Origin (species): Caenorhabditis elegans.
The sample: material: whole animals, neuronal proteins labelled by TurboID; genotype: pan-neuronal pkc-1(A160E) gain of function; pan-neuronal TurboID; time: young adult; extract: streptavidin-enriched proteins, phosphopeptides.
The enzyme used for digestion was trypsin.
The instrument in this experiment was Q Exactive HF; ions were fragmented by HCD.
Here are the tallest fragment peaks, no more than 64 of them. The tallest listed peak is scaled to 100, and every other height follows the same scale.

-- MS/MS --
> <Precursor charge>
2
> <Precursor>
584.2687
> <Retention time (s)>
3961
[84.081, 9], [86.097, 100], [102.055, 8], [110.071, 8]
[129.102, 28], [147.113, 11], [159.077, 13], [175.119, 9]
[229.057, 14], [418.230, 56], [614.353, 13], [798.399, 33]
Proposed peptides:
  TGIDS(ph)PVPSSK 99%
Mods: phosphorylation on S5; Chemical formula: C46H79N12O21P; Monoisotopic mass: 1166.5220 Da; Mass error: +0.7 ppm; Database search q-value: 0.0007; Organism: Caenorhabditis elegans; Precursor neutral mass: 1166.523 Da
Ion assignments: y1 = 147.113; y4 = 418.230; y6 = 614.353; b2 = 159.077; y1-H2O = 129.102; y8-H3PO4 = 798.399; imm(K-NH3) = 84.081; imm(L/I) = 86.097